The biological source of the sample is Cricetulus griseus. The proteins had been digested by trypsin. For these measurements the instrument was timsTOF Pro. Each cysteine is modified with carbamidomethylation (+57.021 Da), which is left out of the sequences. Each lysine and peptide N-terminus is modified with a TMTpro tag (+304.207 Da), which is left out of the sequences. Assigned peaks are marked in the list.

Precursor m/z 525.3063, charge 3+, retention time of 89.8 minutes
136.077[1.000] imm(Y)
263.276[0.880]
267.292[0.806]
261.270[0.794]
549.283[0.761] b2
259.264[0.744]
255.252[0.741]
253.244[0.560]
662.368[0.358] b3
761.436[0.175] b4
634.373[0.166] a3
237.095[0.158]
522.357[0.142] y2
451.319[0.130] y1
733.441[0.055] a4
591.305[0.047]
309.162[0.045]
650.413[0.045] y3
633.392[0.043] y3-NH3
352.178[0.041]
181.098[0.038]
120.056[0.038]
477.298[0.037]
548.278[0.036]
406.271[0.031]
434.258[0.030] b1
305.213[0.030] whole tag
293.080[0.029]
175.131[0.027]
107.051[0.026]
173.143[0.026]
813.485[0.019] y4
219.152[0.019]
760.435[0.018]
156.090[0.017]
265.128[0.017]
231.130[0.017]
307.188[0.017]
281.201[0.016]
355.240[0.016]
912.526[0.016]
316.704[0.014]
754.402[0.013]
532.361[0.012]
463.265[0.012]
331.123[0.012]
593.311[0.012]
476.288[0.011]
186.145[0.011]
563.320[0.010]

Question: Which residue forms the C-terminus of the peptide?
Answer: Lysine, K.

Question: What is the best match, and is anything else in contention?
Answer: {"EDLVYQAK": "almost certain"}

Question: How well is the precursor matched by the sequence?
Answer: Theory gives m/z 525.3076; the error is then -2.4 ppm.

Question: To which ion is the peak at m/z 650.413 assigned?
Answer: m/z 650.413, ion y3, the last 3 residues (QAK), charge 1+.